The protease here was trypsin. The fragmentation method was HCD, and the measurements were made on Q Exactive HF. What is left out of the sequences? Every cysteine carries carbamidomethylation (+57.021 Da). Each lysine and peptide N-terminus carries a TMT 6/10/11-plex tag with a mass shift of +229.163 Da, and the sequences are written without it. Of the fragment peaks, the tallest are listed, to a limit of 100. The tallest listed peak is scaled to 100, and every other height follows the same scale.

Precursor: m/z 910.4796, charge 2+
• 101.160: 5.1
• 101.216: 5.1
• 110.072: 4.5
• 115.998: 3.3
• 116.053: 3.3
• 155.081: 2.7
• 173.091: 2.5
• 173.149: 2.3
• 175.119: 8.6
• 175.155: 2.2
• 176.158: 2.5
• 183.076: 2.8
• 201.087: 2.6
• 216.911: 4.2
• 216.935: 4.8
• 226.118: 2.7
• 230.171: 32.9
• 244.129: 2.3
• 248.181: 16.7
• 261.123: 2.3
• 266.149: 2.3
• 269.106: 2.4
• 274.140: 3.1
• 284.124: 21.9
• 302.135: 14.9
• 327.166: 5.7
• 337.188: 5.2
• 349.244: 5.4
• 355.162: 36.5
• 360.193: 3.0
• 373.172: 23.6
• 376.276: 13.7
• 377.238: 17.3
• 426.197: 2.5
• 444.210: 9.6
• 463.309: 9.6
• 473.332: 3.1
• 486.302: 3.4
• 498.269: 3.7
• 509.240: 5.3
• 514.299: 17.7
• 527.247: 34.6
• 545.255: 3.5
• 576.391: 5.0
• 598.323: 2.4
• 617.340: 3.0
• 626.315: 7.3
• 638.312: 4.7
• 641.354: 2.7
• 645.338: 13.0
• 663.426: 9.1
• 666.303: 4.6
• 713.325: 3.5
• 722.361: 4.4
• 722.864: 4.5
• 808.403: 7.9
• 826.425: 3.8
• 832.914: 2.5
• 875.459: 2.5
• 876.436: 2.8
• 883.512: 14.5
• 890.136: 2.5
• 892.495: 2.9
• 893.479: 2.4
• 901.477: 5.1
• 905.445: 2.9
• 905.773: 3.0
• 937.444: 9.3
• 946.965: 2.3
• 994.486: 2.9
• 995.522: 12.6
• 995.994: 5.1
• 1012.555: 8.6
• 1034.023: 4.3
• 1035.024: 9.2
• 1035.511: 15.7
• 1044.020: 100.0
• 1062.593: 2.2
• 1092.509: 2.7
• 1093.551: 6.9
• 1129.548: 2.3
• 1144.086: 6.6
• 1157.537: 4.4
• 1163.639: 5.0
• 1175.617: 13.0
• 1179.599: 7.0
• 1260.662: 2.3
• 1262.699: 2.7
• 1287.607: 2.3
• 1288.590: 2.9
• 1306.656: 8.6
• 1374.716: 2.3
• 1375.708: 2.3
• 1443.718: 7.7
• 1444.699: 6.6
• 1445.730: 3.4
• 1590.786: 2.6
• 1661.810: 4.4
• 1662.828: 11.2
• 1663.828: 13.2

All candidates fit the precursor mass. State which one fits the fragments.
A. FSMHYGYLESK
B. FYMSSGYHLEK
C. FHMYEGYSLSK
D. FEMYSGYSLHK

C, that is, FHMYEGYSLSK.

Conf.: 0.99
Fragment assignments: {"cleaved tag": 230.171, "b2": 514.299, "b1": 377.238, "y6": 883.512, "y1": 376.276, "y8": 1175.617, "b3": 645.338, "y7-NH3": 995.522, "y2": 463.309, "b5": 937.444, "y4": 663.426, "y9": 1306.656, "y7": 1012.555, "b4": 808.403, "y10": 1443.718, "a1": 349.244, "precursor-H2O²⁺": 901.477, "y3": 576.391, "y10²⁺+i": 722.864, "imm H": 110.072, "b7": 1157.537, "y10²⁺": 722.361, "y7-NH3²⁺": 498.269, "a2": 486.302, "a3": 617.340}